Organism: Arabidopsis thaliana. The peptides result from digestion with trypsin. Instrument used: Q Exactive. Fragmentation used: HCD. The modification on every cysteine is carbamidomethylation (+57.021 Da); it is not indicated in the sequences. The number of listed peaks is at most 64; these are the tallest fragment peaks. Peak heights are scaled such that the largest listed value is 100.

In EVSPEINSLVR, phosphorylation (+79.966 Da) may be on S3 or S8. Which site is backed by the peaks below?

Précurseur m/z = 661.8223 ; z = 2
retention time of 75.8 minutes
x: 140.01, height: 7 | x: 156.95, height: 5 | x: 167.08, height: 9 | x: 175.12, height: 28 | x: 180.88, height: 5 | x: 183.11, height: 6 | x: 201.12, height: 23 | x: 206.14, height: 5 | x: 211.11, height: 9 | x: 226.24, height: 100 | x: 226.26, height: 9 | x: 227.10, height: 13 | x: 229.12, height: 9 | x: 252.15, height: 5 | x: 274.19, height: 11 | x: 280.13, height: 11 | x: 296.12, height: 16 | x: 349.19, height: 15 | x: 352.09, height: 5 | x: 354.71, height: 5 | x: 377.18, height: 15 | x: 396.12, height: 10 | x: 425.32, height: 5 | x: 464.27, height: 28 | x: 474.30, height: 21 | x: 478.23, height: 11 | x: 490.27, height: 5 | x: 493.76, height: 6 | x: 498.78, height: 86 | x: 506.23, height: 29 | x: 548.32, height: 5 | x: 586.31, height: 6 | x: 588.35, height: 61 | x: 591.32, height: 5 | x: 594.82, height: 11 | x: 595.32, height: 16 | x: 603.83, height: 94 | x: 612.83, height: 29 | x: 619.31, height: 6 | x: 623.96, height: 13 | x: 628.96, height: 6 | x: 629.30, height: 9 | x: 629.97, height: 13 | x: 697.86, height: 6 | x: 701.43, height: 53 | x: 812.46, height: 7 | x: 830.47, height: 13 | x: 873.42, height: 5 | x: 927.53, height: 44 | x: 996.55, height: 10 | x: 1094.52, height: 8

Fits S3, not S8: y5 at 588.35, y6 at 701.43 and y8 at 927.53. The site is S3: EVS[Phospho]PEINSLVR.

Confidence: near certain, 99%
Identified fragments:
| m/z | ion |
|---|---|
| 498.78 | y9-H3PO4^2 |
| 588.35 | y5 |
| 701.43 | y6 |
| 927.53 | y8 |
| 612.83 | precursor-H3PO4^2 |
| 175.12 | y1 |
| 464.27 | y8^2 |
| 201.12 | a2 |
| 474.30 | y4 |
| 830.47 | y7 |
| 227.10 | int. PE |
| 274.19 | y2 |
| 996.55 | y9-H3PO4 |
| 396.12 | b3 |
| 229.12 | b2 |
| 211.11 | b2-H2O |
| 1094.52 | y9 |
| 812.46 | y7-H2O |